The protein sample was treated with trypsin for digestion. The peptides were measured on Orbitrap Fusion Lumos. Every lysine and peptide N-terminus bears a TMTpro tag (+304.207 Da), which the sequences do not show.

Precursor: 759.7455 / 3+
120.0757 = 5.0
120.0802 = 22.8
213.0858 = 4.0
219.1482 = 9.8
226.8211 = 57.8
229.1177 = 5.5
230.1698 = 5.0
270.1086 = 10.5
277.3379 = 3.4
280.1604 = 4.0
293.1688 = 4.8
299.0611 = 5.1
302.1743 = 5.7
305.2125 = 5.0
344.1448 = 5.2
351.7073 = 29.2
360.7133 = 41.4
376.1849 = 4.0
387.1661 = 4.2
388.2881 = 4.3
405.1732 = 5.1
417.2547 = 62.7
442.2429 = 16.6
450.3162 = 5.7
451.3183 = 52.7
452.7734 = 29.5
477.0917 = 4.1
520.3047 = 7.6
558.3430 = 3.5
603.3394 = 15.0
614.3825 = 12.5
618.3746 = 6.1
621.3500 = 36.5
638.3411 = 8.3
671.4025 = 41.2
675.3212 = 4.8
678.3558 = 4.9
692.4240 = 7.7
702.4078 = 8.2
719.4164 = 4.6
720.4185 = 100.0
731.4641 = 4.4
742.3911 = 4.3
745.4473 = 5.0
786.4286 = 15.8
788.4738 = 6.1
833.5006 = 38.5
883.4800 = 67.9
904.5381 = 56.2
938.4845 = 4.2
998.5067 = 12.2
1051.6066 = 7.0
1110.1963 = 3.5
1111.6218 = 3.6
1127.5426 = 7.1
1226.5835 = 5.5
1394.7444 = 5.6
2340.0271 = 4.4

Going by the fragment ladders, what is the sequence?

Given a precursor m/z of 759.7455 and a charge of 3+, the neutral mass equals 2276.215 Da.

y series read C-terminus first; origin at water plus a proton (19.018):
y1 451.3183: +432.3005 = K(+304.21)
y2 614.3825: +163.0642 = Y
y3 671.4025: +57.0200 = G
y4 786.4286: +115.0261 = D
y5 883.4800: +97.0514 = P
y6 998.5067: +115.0267 = D
y7 1127.5426: +129.0359 = E
Taking the last y ion from MH+ leaves 1149.68 = a gap, not read here

From the N-terminus, the b series, with one proton (1.007) as its origin:
b? 520.3047: +519.2974 = a gap consistent with N + T, or Q + S, after taking off the terminal +304.21
b? 621.3500: +101.0453 = T
b? 720.4185: +99.0685 = V
b? 833.5006: +113.0821 = L/I
b? 904.5381: +71.0375 = A
b? 1051.6066: +147.0685 = F
b? 1394.7444: +343.1378 = a gap, not read here

Given the precursor mass, the b ion at 1051.6066 and the y ion at 1127.5426 break bonds that are 99.08 apart: V

That gives [519.2974]TVLAFVEDPDGYK; these steps do not settle the rest. Any L could be I.

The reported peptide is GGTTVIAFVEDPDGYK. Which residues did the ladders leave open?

The gap of 519.2974 is (tmtpro)-GGT, calculated 519.298.
Calculated mass 2276.219 Da; observed 2276.215 Da.

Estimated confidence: confident
Ions assigned: [(720.4185, "b5"), (883.4800, "y5"), (904.5381, "b7"), (451.3183, "y1"), (671.4025, "y3"), (833.5006, "b6"), (621.3500, "b4"), (120.0802, "imm(F)"), (442.2429, "y5++"), (786.4286, "y4"), (603.3394, "b4-H2O"), (614.3825, "y2"), (998.5067, "y6"), (270.1086, "internal PDG"), (702.4078, "b5-H2O"), (692.4240, "a5"), (520.3047, "b3"), (1127.5426, "y7"), (1051.6066, "b8"), (1394.7444, "b11"), (229.1177, "internal VE"), (344.1448, "internal VED"), (305.2125, "intact tag"), (376.1849, "internal FVE"), (213.0858, "internal DP")]